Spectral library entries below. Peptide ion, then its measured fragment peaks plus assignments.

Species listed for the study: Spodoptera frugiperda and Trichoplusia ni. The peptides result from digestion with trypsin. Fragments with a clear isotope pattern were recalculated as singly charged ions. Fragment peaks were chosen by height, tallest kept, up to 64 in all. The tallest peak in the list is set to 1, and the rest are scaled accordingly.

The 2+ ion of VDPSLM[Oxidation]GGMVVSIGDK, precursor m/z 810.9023
1) 110.072   0.158
2) 120.081   0.099
3) 129.102   0.323 = y1-H2O
4) 130.086   0.181 = y1-NH3
5) 136.076   0.106
6) 147.113   0.400 = y1
7) 157.097   0.295 = int. PS-CO
8) 167.082   0.438 = int. PS-H2O
9) 169.097   0.120
10) 173.129   0.175 = int. SL-CO
11) 175.119   0.094
12) 180.102   0.156
13) 185.092   0.668 = int. PS
14) 187.108   0.157 = a2
15) 197.128   0.068
16) 200.139   0.071
17) 201.123   0.148 = int. SL
18) 215.103   0.160 = b2
19) 257.113   0.086
20) 261.127   0.101 = int. LM[Oxidation]
21) 262.140   0.186 = y2
22) 280.166   0.451 = int. PSL-H2O
23) 282.108   0.223 = int. DPS-H2O
24) 298.176   0.314 = int. PSL
25) 300.119   0.131 = int. DPS
26) 311.181   0.091
27) 319.161   0.780 = y3
28) 327.157   0.108
29) 345.159   0.079 = int. GGMV
30) 381.173   0.119 = b4-H2O
31) 386.156   0.071
32) 387.159   0.169
33) 393.126   0.076 = int. M[Oxidation]GGM
34) 395.192   0.096
35) 399.190   0.076 = b4
36) 428.197   0.074
37) 432.246   0.318 = y4
38) 445.212   0.241 = int. PSLM[Oxidation]
39) 492.195   0.098
40) 512.275   0.069 = b5
41) 519.278   0.888 = y5
42) 527.265   0.121
43) 591.264   0.065
44) 618.346   0.461 = y6
45) 659.305   0.076 = b6
46) 674.296   0.061
47) 690.298   0.112
48) 717.415   0.226 = y7
49) 725.368   0.091
50) 746.426   0.101
51) 789.365   0.164
52) 848.456   0.118 = y8
53) 888.431   0.074
54) 905.479   0.195 = y9
55) 962.497   1.000 = y10
56) 1045.535   0.649 = y11-CH4SO
57) 1109.532   0.542 = y11
58) 1158.619   0.255 = y12-CH4SO
59) 1222.616   0.217 = y12
60) 1245.650   0.187 = y13-CH4SO
61) 1291.636   0.063 = y13-H2O
62) 1309.647   0.175 = y13
63) 1342.707   0.323 = y14-CH4SO
64) 1406.700   0.736 = y14
Reliability: 0.99

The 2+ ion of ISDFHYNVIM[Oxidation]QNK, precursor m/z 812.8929
1) 110.071   0.896 = imm. H
2) 120.081   0.344 = imm. F
3) 129.102   0.981 = y1-H2O
4) 130.086   0.290 = y1-NH3
5) 136.076   0.212 = imm. Y
6) 141.102   0.115
7) 143.081   0.116
8) 147.113   0.565 = y1
9) 169.097   0.342
10) 175.119   0.162
11) 178.133   0.166
12) 186.123   0.113
13) 209.091   0.130
14) 212.103   0.117
15) 214.118   0.185
16) 226.118   0.292
17) 235.074   0.161
18) 240.134   0.516
19) 244.129   0.218 = y2-NH3
20) 261.155   0.551 = y2
21) 283.140   0.183
22) 285.130   0.233
23) 298.139   0.201 = b3-H2O
24) 301.129   0.141
25) 306.144   0.159
26) 311.135   0.188
27) 311.171   0.602
28) 316.149   0.293 = b3
29) 327.166   0.342
30) 345.212   1.000
31) 355.160   0.698
32) 371.203   0.194 = y3-H2O
33) 372.187   0.349 = y3-NH3
34) 382.208   0.606
35) 384.176   0.117
36) 389.218   0.133 = y3
37) 453.245   0.429
38) 472.250   0.379 = y4-CH4SO
39) 487.193   0.139 = int. SDFH
40) 524.282   0.265
41) 536.249   0.315 = y4
42) 571.322   0.131
43) 572.280   0.455 = a5
44) 581.787   0.136 = y9++
45) 585.337   0.169 = y5-CH4SO
46) 595.322   0.220
47) 600.276   0.368 = b5
48) 649.336   0.133 = y5
49) 735.343   0.147 = a6
50) 763.335   0.320 = b6
51) 798.450   0.212 = y7-CH4SO
52) 862.446   0.151 = y7
53) 877.380   0.417 = b7
54) 885.469   0.130
55) 886.469   0.257
56) 948.456   0.254 = a8
57) 961.509   0.416 = y8-CH4SO
58) 976.450   0.601 = b8
59) 1025.507   0.260 = y8
60) 1028.545   0.126
61) 1089.538   0.251 = b9
62) 1098.572   0.500 = y9-CH4SO
63) 1560.792   0.157
64) 1624.760   0.304
Reliability: 0.99

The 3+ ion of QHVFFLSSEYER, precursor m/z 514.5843
1) 110.072   0.369 = imm. H
2) 120.081   1.000 = imm. F
3) 129.066   0.104
4) 129.102   0.365
5) 130.087   0.162
6) 136.076   0.440 = imm. Y
7) 143.118   0.617
8) 147.076   0.099
9) 147.113   0.283
10) 158.092   0.103 = y1-NH3
11) 171.113   0.277
12) 173.129   0.416 = int. LS-CO
13) 175.119   0.730 = y1
14) 185.165   0.122
15) 187.144   0.094
16) 201.124   0.284 = int. LS
17) 209.140   0.114 = int. HV-CO
18) 228.134   0.148
19) 237.135   0.142 = int. HV
20) 248.114   0.192 = b2-H2O
21) 249.098   0.338 = b2-NH3
22) 254.149   0.101
23) 260.197   0.326
24) 266.125   0.178 = b2
25) 267.116   0.302
26) 284.144   0.173
27) 287.136   0.109 = y2-NH3
28) 304.162   0.124 = y2
29) 313.224   0.096
30) 329.163   0.141
31) 347.185   0.096 = b3-H2O
32) 348.165   0.302 = b3-NH3
33) 365.192   0.336 = b3
34) 375.224   0.101
35) 412.193   0.099
36) 428.262   0.204
37) 440.196   0.119
38) 442.279   0.432
39) 445.193   0.104
40) 467.227   0.617 = y3
41) 486.256   0.101
42) 494.251   0.157 = b4-H2O
43) 495.236   0.265 = b4-NH3
44) 504.267   0.260
45) 512.262   0.179 = b4
46) 541.347   0.111
47) 542.349   0.141
48) 578.254   0.116 = y4-H2O
49) 596.268   0.283 = y4
50) 617.350   0.104
51) 626.399   0.176
52) 642.307   0.106 = b5-NH3
53) 659.328   0.306 = b5
54) 671.421   0.193
55) 683.299   0.469 = y5
56) 686.401   0.341
57) 704.384   0.307
58) 734.306   0.207
59) 738.358   0.100
60) 742.466   0.143
61) 758.452   0.456
62) 770.331   0.695 = y6
63) 857.493   0.362
64) 914.534   0.099
Reliability: 0.99

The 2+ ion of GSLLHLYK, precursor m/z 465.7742
1) 110.072   0.360 = imm. H
2) 112.076   0.081
3) 117.066   0.125 = a2
4) 120.081   0.195
5) 129.066   0.336
6) 129.102   0.465 = y1-H2O
7) 130.086   0.426 = y1-NH3
8) 136.076   0.149 = imm. Y
9) 140.071   0.072
10) 145.061   0.107 = b2
11) 147.113   0.721 = y1
12) 160.079   0.307
13) 173.128   0.195
14) 175.119   0.135
15) 183.055   0.082
16) 183.149   0.228
17) 185.092   0.097
18) 195.076   0.084
19) 197.128   0.702
20) 199.180   0.076
21) 201.123   0.088
22) 203.103   0.224
23) 205.100   0.109
24) 211.144   0.176
25) 212.103   0.094
26) 213.087   0.219
27) 215.139   0.468
28) 223.155   0.185
29) 225.123   0.119
30) 231.097   0.137
31) 240.098   0.228
32) 240.134   0.256 = b3-H2O
33) 241.082   0.104
34) 243.133   0.073
35) 251.151   0.696
36) 258.109   0.142
37) 260.197   0.155
38) 282.144   0.140
39) 288.203   0.288
40) 310.176   0.220 = y2
41) 357.249   1.000
42) 364.234   0.497 = int. LLH
43) 369.141   0.078
44) 396.204   0.112
45) 403.230   0.062
46) 414.215   0.064 = int. HLY
47) 416.298   0.522
48) 423.261   0.203 = y3
49) 432.235   0.066
50) 437.204   0.093
51) 456.318   0.086
52) 508.283   0.121 = b5
53) 531.329   0.167
54) 557.364   0.069
55) 560.320   0.302 = y4
56) 660.367   0.238
57) 668.397   0.090
58) 673.403   0.269 = y5
59) 686.408   0.117
60) 773.451   0.073
61) 774.456   0.122
62) 786.487   0.089 = y6
63) 903.493   0.126
64) 1013.534   0.135
Reliability: 0.99

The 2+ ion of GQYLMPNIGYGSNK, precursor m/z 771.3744
1) 120.081   0.058
2) 129.066   0.080
3) 129.102   0.091 = y1-H2O
4) 136.076   0.211 = imm. Y
5) 141.066   0.040
6) 143.118   0.035
7) 147.113   0.047 = y1
8) 152.034   0.051
9) 169.061   0.276 = b2-NH3
10) 186.087   1.000 = b2
11) 200.103   0.027
12) 205.097   0.049
13) 206.097   0.040
14) 212.103   0.174 = int. PN
15) 217.137   0.029
16) 224.103   0.084
17) 226.154   0.028
18) 242.150   0.036
19) 244.166   0.114
20) 249.160   0.179 = int. YL-CO
21) 261.156   0.059 = y2
22) 277.155   0.182 = int. YL
23) 299.171   0.068
24) 304.129   0.101
25) 313.149   0.027
26) 317.128   0.095
27) 318.180   0.052
28) 325.187   0.092 = int. PNI
29) 332.123   0.054 = b3-NH3
30) 349.150   0.594 = b3
31) 382.209   0.054 = int. PNIG
32) 385.190   0.044
33) 387.163   0.105
34) 388.178   0.038
35) 391.235   0.048
36) 405.209   0.183 = y4
37) 417.213   0.061
38) 434.240   0.055 = a4
39) 445.206   0.034 = b4-NH3
40) 462.233   0.067 = b4
41) 472.257   0.026
42) 480.189   0.037
43) 500.250   0.085
44) 505.280   0.026
45) 517.278   0.070
46) 545.272   0.039 = int. PNIGY
47) 548.255   0.055
48) 568.272   0.120 = y5
49) 585.270   0.028
50) 625.293   0.304 = y6
51) 694.358   0.068
52) 738.377   0.118 = y7
53) 793.427   0.033
54) 803.362   0.043
55) 852.420   0.071 = y8
56) 894.475   0.052
57) 931.462   0.036 = y9-H2O
58) 932.450   0.082 = y9-NH3
59) 949.473   0.687 = y9
60) 1005.511   0.033
61) 1022.534   0.035
62) 1080.514   0.177 = y10
63) 1093.572   0.062
64) 1193.598   0.046 = y11
Reliability: 0.99

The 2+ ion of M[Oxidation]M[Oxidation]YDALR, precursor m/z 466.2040
1) 110.072   0.160
2) 112.087   0.046 = imm. R-NH3
3) 115.087   0.094
4) 116.071   0.058
5) 120.081   0.048
6) 129.102   0.141
7) 130.086   0.055
8) 136.076   0.235 = imm. Y
9) 139.050   0.136
10) 139.087   0.152
11) 147.113   0.066
12) 150.055   0.289
13) 157.133   0.065
14) 158.092   0.135 = y1-NH3
15) 165.066   0.077
16) 167.081   0.224
17) 174.066   0.295
18) 175.119   0.709 = y1
19) 180.102   0.047
20) 185.129   0.047
21) 185.165   0.143
22) 187.108   0.078
23) 201.123   0.046
24) 203.085   0.393
25) 213.160   0.047
26) 214.053   0.308
27) 215.060   0.063
28) 231.080   0.192 = b2-CH4SO
29) 257.092   0.166
30) 261.156   0.100
31) 271.176   0.082 = y2-NH3
32) 285.087   0.067
33) 285.124   0.072
34) 288.203   0.152 = y2
35) 295.078   0.127 = b2
36) 321.090   0.107
37) 330.144   0.073
38) 342.215   0.060 = y3-NH3
39) 350.133   0.074 = int. YDA
40) 359.240   0.825 = y3
41) 376.182   0.055
42) 394.143   0.049 = b3-CH4SO
43) 457.241   0.053 = y4-NH3
44) 474.267   0.819 = y4
45) 503.294   0.094
46) 556.320   0.050
47) 574.328   0.170
48) 612.312   0.054
49) 620.305   0.095 = y5-NH3
50) 637.330   1.000 = y5
51) 647.314   0.082
52) 657.355   0.045
53) 701.335   0.061
54) 720.366   0.345 = y6-CH4SO
55) 730.352   0.551
56) 740.339   0.050
57) 758.347   0.534
58) 775.374   0.198
59) 784.365   0.207 = y6
60) 786.378   0.273
61) 794.349   0.094
62) 803.404   0.584
63) 850.377   0.104
64) 867.405   0.076
Reliability: 0.99